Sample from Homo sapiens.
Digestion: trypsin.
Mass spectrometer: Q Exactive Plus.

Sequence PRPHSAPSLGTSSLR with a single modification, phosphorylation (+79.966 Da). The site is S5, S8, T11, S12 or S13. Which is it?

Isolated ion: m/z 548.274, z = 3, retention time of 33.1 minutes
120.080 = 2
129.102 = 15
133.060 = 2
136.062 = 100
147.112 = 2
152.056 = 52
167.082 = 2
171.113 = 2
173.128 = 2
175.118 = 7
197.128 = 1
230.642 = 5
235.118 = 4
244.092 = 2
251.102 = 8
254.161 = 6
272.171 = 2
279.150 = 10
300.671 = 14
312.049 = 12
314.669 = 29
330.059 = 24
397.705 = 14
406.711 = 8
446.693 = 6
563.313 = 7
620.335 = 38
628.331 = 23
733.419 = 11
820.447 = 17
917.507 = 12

Ion evidence (y8 at 820.447 and y9 at 917.507) fits S5, not S8. y6 at 620.335, y8 at 820.447 and y9 at 917.507 can be explained by S5 but not by T11. It is S5, and not S12, that fits y6 at 620.335, y8 at 820.447 and y9 at 917.507. Answer: S5 (PRPHS[Phospho]APSLGTSSLR).

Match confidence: very high, 99%
Identified fragments: y1 = 175.118; b2 = 254.161; b5-H3PO4++ = 279.150; b6-H3PO4++ = 314.669; b8-H3PO4++ = 406.711; b8-H2O++ = 446.693; y5 = 563.313; y6 = 620.335; b6-H3PO4 = 628.331; y7 = 733.419; y8 = 820.447; y9 = 917.507